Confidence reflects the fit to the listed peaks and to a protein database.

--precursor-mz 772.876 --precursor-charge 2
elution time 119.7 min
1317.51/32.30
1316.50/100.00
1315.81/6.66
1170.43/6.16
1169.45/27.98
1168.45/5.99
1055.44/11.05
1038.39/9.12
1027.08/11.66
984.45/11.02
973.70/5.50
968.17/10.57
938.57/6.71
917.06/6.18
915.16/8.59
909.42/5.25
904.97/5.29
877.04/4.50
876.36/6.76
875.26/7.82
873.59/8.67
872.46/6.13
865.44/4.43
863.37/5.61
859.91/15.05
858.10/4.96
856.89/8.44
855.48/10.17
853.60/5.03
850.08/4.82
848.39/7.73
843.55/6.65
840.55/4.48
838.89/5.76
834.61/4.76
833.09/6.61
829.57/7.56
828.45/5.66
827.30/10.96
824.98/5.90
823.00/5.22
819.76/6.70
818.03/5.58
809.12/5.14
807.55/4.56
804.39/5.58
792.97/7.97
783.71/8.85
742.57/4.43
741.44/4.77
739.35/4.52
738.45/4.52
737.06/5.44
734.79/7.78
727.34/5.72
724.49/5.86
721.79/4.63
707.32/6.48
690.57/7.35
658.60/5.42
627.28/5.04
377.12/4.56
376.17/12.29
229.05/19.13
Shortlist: {"DNFLAEKGYMFPL": "99%"}
Molecular formula: C73H105N15O20S | Calculated monoisotopic mass: 1543.7381 Da | Observed mass: 1543.737 Da
Marked peaks:
y(2) 229.05
y(3) 376.17
y(6) 727.34
y(7) 855.48
y(8) 984.45
y(9) 1055.44
y(10) 1168.45
b(8) 875.26
b(9) 1038.39
b(10) 1169.45
b(11) 1316.50
b(10) isotope 1170.43
b(11) isotope 1317.51

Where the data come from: The sample was obtained from Schizosaccharomyces pombe OY26. Sample details: strain: oy26; material: whole cell lysate; extract: in-gel digest with AspN. Proteins were cut into peptides with Asp-N. Mass spectrometer: LTQ Orbitrap Elite. Fragmentation method: CID. Fragment masses are of low resolution, good to about 0.5 m/z.